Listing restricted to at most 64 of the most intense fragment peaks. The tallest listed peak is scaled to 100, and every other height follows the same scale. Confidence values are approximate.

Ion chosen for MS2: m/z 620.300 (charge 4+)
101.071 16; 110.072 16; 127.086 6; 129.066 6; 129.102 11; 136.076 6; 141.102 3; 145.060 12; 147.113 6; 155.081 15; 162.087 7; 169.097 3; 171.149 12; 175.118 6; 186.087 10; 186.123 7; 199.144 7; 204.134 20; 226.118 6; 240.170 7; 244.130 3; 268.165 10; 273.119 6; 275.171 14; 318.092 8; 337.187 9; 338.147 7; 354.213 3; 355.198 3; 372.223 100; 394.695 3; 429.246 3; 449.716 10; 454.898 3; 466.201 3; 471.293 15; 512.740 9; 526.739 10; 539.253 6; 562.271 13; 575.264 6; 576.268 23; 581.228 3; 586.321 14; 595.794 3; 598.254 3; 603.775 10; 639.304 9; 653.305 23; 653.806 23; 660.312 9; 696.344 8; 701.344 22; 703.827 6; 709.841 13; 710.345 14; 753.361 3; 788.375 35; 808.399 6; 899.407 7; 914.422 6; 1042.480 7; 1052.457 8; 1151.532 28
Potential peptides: {"AEHQDKVDEVPGLSGQSDDVPAGK": 0.99}
Molecular formula: C103H164N30O41; Monoisotopic mass: 2477.1670 Da; Bond coverage: 17 of 23; From protein: Breast carcinoma-amplified sequence 1 (BCAS1, O75363); Order not fixed by the main ion series: A1-H3, K6-V7, D8-E9, P11-G12, G15-Q16
Peaks accounted for: y(1) +K 147.113, y(2) +G 204.134, y(3) +A 275.171, y(4) +P 372.223, y(5) +V 471.293, y(6) +D 586.321, y(7) +D 701.344, y(8) +S 788.375, y(8)++ 394.695, b(3) +AEH 338.147, b(4) +Q 466.201, b(5) +D 581.228, b(7) +KV 808.399, b(9) +DE 1052.457, b(9)++ 526.739, b(10) +V 1151.532, b(10)++ 576.268, b(12)++ +PG 653.305, b(13)++ +L 709.841, b(14)++ +S 753.361, y(1)-H2O 129.102, y(2)-H2O 186.123, y(4)-H2O 354.213, y(4)-NH3 355.198, y(9)-NH3 899.407, y(9)-H2O++ 449.716, y(11)-H2O 1042.480, PG-CO internal 127.086, AG internal 129.066, PA-CO internal 141.102, SG internal 145.060, PG internal 155.081, PA internal 169.097, GQ internal 186.087, PAG internal 226.118, DK internal 244.130, PGL internal 268.165, SGQ internal 273.119, SDD internal 318.092, imm(Q) 101.071, imm(H) 110.072, b(12)++ isotope 653.806, b(13)++ isotope 710.345

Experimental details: Sample organism: Homo sapiens. Experimental condition: fraction: 05. enzyme=trypsin. Acquired with HCD fragmentation.